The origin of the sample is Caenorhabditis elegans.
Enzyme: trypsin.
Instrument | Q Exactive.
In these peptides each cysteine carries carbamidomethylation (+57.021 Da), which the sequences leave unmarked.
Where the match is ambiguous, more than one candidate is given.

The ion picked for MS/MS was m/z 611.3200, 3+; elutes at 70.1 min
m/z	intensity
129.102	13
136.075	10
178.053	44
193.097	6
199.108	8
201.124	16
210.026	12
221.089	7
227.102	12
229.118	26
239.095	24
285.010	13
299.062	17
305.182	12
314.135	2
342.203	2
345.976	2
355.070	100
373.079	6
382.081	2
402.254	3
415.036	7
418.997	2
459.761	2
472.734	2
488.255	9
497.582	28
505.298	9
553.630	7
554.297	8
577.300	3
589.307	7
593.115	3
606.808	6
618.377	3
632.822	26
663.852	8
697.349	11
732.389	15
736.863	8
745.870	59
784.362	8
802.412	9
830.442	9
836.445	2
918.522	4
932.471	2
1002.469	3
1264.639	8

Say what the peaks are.
y1-H2O 129.102, a2 201.124, b2 229.118, y3 305.182, internal PES 314.135, b3 342.203, y8(2+) 402.254, y9(2+) 459.761, y15(3+) 497.582, y5 505.298, y12(2+) 589.307, y6 618.377, y13(2+) 632.822, y14(2+) 697.349, y15-H2O(2+) 736.863, y15(2+) 745.870, y16(2+) 802.412, y9 918.522, y13 1264.639

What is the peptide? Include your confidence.
IDLPESGSDDGKITVTGK, probability 0.90